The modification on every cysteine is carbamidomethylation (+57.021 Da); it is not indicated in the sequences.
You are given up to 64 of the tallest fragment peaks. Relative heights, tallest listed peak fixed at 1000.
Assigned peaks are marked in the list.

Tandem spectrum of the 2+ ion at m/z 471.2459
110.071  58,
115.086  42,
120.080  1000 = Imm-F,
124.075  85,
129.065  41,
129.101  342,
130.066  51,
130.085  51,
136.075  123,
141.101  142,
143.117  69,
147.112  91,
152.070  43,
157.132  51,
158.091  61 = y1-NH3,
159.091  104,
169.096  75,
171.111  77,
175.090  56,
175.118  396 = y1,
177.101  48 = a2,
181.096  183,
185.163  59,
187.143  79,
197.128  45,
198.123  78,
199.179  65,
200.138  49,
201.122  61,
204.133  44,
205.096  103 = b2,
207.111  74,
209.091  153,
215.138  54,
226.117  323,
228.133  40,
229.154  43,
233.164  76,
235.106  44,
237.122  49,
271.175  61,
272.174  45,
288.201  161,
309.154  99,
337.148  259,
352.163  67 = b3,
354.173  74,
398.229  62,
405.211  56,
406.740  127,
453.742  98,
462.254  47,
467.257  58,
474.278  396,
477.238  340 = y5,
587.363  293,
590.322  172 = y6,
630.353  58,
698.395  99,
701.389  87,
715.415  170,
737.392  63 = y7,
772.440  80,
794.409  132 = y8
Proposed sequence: FGFIGTGSR
Certainty: 0.99
Modified residues: none
Monoisotopic mass: 940.4767 Da
Error: +0.6 ppm
Intensity explained: 31%
Bond coverage: 5 of 8

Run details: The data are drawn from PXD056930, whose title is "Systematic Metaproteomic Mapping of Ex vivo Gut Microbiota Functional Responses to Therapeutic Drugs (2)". Sample details: organism: human gut metagenome; material: feces (ex vivo cultured gut microbiota). Proteins were digested with trypsin. Which instrument and fragmentation? Orbitrap Exploris 480 and HCD.